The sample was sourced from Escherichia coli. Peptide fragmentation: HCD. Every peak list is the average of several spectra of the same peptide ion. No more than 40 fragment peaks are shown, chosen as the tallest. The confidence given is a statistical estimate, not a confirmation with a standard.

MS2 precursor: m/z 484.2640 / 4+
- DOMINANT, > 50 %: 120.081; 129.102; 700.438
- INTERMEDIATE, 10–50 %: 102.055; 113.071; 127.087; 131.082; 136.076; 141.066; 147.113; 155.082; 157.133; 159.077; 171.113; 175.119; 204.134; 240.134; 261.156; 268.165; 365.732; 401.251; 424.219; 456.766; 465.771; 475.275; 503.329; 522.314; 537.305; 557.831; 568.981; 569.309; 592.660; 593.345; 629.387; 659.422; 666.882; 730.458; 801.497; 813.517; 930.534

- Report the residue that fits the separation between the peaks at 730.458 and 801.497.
  Spacing 71.039 -> alanine (A), residue mass 71.037.

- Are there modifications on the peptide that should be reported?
  No, nothing to report.

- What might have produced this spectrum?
  GTADEKFAALEAAGVKTVR - almost certain

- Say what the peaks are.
  102.055 [imm. E], 120.081 [imm. F], 131.082 [a2], 141.066 [b2-H2O], 159.077 [b2], 175.119 [y1], 365.732 [y7++], 401.251 [y8++], 456.766 [y9-H2O++], 465.771 [y9++], 503.329 [y4], 522.314 [y10++], 557.831 [y11++], 568.981 [y16+++], 569.309 [y16+++ isotope], 592.660 [y17+++], 593.345 [y12++], 659.422 [y6], 666.882 [y13++], 730.458 [y7], 801.497 [y8], 930.534 [y9]

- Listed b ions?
  b2.

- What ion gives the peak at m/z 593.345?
  The ion at m/z 593.345 is y12++, corresponding to the last 12 residues (AALEAAGVKTVR), charge 2+.